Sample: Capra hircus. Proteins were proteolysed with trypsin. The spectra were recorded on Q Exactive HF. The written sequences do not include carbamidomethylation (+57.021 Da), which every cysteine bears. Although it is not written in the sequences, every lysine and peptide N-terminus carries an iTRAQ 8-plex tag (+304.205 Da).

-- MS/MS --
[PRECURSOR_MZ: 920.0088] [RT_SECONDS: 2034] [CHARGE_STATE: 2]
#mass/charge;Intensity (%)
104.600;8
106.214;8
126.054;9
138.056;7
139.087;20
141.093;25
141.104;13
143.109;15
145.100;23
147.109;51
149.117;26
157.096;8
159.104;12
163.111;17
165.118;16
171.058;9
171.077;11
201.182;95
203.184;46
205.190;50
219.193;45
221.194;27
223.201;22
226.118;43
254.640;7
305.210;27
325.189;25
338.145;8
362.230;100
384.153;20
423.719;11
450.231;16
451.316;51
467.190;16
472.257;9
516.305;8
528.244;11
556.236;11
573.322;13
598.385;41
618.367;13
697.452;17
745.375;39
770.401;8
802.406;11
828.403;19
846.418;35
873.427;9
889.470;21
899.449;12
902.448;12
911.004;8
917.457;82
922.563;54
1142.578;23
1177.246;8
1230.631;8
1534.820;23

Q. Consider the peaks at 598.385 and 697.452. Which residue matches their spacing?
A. A difference of 99.067 is observed; it matches valine (V), residue mass 99.068.

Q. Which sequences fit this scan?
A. GPGGGDTAPQVFK [confident]

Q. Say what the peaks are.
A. 362.230: b1, 917.457: b8, 922.563: y5, 451.316: y1, 598.385: y2, 745.375: b6, 846.418: b7, 305.210: cleaved tag, 1142.578: b10, 828.403: b7-18, 697.452: y3, 573.322: b4, 899.449: b8-18, 516.305: b3, 911.004: parent-18^2

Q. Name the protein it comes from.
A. Uncharacterized protein (LOC102189753, A0A452FKE5), residues 617 to 629 (other genes whose proteins hold it: 1).

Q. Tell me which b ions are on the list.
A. b1, b3, b4, b6, b7, b8 and b10.

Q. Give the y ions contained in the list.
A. y1, y2, y3 and y5.